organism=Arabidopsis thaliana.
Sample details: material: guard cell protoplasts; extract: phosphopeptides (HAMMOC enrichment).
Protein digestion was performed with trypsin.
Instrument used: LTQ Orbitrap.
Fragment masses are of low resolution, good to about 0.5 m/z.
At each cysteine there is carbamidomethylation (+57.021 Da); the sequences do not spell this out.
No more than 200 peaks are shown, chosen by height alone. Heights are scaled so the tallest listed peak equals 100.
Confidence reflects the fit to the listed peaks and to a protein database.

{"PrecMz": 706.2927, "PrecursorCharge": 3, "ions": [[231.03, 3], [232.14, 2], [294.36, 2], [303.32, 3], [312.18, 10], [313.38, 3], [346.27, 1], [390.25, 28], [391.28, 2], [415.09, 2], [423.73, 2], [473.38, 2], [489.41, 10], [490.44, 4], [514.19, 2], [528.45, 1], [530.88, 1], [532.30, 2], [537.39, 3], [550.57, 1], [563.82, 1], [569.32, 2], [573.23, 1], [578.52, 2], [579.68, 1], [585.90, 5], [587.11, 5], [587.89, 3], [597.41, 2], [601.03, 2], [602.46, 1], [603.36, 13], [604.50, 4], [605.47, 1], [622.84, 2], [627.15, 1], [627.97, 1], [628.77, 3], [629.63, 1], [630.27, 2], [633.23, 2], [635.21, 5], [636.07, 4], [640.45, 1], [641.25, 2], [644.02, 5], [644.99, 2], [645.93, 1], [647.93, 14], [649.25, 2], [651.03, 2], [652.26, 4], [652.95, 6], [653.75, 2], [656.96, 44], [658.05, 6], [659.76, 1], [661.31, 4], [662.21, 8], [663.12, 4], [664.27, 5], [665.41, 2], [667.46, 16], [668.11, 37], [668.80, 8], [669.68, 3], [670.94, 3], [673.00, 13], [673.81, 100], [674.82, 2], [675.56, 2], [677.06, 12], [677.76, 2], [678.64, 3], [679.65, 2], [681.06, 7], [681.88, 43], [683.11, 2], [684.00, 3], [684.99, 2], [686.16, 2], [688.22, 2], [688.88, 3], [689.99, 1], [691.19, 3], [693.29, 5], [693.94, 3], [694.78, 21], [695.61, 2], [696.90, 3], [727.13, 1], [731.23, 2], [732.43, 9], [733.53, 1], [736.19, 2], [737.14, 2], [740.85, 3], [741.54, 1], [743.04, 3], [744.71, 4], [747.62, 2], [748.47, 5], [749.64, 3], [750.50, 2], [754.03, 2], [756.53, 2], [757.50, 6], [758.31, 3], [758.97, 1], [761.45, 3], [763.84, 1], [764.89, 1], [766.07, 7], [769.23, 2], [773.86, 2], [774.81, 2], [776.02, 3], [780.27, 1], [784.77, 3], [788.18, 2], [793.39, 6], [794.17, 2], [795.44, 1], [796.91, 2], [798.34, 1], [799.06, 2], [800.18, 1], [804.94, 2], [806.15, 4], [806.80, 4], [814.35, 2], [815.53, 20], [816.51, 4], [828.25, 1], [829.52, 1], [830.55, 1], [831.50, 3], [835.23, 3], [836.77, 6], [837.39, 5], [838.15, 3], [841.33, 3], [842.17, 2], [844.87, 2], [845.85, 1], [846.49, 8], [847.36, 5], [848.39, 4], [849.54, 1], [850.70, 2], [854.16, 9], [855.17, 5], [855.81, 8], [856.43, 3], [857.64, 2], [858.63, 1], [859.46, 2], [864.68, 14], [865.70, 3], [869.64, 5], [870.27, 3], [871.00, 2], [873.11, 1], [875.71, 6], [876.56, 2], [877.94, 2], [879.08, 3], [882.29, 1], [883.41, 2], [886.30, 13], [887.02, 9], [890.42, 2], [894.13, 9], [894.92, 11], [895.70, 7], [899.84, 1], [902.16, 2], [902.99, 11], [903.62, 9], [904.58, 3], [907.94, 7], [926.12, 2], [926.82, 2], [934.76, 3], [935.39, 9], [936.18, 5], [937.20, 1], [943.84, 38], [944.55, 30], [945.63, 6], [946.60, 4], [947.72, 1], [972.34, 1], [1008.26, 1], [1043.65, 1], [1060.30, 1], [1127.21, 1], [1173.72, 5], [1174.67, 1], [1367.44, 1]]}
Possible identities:
  TEDGETKDDS(ph)INENVSAGR	good
PTMs: phosphorylation on S10
Chemical formula: C79H130N25O41P
Monoisotopic mass: 2115.8594 Da
Matched intensity: 28%
Fragment matches: b2 (231.03), y3 (303.32), y4 (390.25), y4 isotope (391.28), y5 (489.41), y5 isotope (490.44), y6 (603.36), y6 isotope (604.50), b6 (633.23), y18^3+ (673.00), precursor-98^3+ (673.81), y7 (732.43), y7 isotope (733.53), b7 (761.45), b14-98^2+ (766.07), y8 (846.49), y8 isotope (847.36), b15-18^2+ or b15-17^2+ (855.81), b15^2+ (864.68), y16^2+ (886.30), y17^2+ or b17^2+ (943.84)